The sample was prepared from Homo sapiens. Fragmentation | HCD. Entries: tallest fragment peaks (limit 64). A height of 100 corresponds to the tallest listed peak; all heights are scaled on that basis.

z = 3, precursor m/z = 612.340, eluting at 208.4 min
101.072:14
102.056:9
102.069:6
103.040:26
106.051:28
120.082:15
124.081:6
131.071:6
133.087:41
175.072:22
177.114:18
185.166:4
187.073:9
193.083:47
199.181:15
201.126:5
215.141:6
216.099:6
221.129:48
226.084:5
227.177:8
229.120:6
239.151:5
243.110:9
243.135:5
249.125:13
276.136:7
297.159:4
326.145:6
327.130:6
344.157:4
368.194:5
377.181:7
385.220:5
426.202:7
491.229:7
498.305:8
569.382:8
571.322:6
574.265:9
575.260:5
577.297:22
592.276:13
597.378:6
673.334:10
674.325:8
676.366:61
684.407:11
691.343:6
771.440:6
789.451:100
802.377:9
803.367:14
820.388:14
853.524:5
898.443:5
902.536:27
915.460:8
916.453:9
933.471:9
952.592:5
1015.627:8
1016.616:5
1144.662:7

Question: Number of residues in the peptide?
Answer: The peptide has 16 residues.

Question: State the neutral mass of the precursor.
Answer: 1833.998 Da, obtained as 3 × (m/z − 1.00728).

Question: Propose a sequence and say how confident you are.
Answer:
1. TFQNTVELIIVREVSS, very strong, 99%

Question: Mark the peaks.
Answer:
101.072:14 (imm. Q)
102.056:9 (imm. E)
102.069:6 (unassigned)
103.040:26 (unassigned)
106.051:28 (y1)
120.082:15 (imm. F)
124.081:6 (unassigned)
131.071:6 (unassigned)
133.087:41 (unassigned)
175.072:22 (y2-H2O)
177.114:18 (unassigned)
185.166:4 (unassigned)
187.073:9 (unassigned)
193.083:47 (y2)
199.181:15 (internal LI-CO)
201.126:5 (internal TV)
215.141:6 (internal EL-CO)
216.099:6 (internal NT)
221.129:48 (a2)
226.084:5 (unassigned)
227.177:8 (internal LI)
229.120:6 (internal VE)
239.151:5 (unassigned)
243.110:9 (internal QN)
243.135:5 (internal EL)
249.125:13 (b2)
276.136:7 (internal FQ)
297.159:4 (unassigned)
326.145:6 (internal QNT-H2O)
327.130:6 (unassigned)
344.157:4 (internal QNT)
368.194:5 (unassigned)
377.181:7 (b3)
385.220:5 (internal VRE)
426.202:7 (unassigned)
491.229:7 (b4)
498.305:8 (internal IVRE)
569.382:8 (unassigned)
571.322:6 (unassigned)
574.265:9 (b5-H2O)
575.260:5 (unassigned)
577.297:22 (y5)
592.276:13 (b5)
597.378:6 (unassigned)
673.334:10 (b6-H2O)
674.325:8 (unassigned)
676.366:61 (y6)
684.407:11 (unassigned)
691.343:6 (b6)
771.440:6 (y7-H2O)
789.451:100 (y7)
802.377:9 (b7-H2O)
803.367:14 (b7-NH3)
820.388:14 (b7)
853.524:5 (unassigned)
898.443:5 (unassigned)
902.536:27 (y8)
915.460:8 (b8-H2O)
916.453:9 (b8-NH3)
933.471:9 (b8)
952.592:5 (unassigned)
1015.627:8 (y9)
1016.616:5 (unassigned)
1144.662:7 (y10)

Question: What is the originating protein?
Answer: Erbin (ERBIN, Q96RT1), residues 1397 to 1412.